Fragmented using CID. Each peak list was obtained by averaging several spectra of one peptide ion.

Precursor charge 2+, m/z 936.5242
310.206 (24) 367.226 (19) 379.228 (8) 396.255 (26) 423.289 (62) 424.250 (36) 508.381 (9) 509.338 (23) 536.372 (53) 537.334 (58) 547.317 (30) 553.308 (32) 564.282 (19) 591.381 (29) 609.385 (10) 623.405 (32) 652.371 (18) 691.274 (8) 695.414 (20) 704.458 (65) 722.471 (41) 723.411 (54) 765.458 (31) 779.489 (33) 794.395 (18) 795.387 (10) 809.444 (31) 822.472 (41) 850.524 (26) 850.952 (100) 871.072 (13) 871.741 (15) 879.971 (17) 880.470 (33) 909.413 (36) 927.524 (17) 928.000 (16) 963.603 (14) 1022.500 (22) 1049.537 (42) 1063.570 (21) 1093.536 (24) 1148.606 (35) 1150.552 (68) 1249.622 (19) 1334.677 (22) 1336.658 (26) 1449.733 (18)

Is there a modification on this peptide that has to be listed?
No.

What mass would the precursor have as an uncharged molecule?
With 1.00728 as the proton mass, (m/z − 1.00728) × 2 = 1871.034 Da.

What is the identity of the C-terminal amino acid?
That is arginine (R).

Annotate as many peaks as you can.
310.206 -> PLV internal, 423.289 -> b4, 508.381 -> a5, 536.372 -> b5, 564.282 -> y5, 609.385 -> PLVLSV internal, 623.405 -> b6, 704.458 -> b7-H2O, 722.471 -> b7, 779.489 -> b8, 794.395 -> y7, 795.387 -> y7 isotope, 850.524 -> b9, 879.971 -> y17^2+, 880.470 -> y17^2+ isotope, 909.413 -> y8, 927.524 -> precursor-H2O^2+, 928.000 -> precursor-NH3^2+, 963.603 -> b10, 1022.500 -> y9, 1093.536 -> y10, 1150.552 -> y11, 1249.622 -> y12, 1336.658 -> y13, 1449.733 -> y14

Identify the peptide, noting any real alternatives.
IPLVLSVGALDMVNFGAR
Confidence in the match: 99%
Lower-ranked matches: n/a

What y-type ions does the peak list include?
y5, y7, y8, y9, y10, y11, y12, y13, y14 and y17.

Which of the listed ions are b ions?
b4, b5, b6, b7, b8, b9 and b10.

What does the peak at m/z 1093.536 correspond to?
That peak, m/z 1093.536, is y10: the last 10 residues (ALDMVNFGAR), charge 1+.